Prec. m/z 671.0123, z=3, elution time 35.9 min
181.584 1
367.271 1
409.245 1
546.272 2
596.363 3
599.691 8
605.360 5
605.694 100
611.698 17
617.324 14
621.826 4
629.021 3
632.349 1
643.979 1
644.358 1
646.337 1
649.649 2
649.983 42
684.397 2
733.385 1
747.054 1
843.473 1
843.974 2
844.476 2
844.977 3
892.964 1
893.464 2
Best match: [TMT6plex]-SNDRLS[Phospho]ES[Phospho]K[TMT6plex]K[TMT6plex]
Confidence in the match: about even
Other contenders: none close
Neutral mass: 2010.015 Da
Fragment ions: 367.271 = y2^2, 733.385 = y7^2, 546.272 = b3, 646.337 = y6-18^2, 684.397 = y7-98^2

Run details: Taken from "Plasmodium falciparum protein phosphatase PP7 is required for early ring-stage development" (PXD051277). The biological source of the sample is Plasmodium falciparum 3D7. Conditions of this sample: strain: 3D7 DiCre PP7-HA:loxP; material: schizonts (saponin-lysed parasite pellet); medium: RPMI 1640 with Albumax II in human erythrocytes; extract: SMOAC phosphopeptide enrichment, basic reversed-phase fractionation; tmt channels: vehicle (DMSO) vs rapamycin-induced PP7 disruption, 5 each; fraction: fraction 4. Enzymatic digestion was performed using trypsin. Instrument = Orbitrap Eclipse; fragmentation = CID.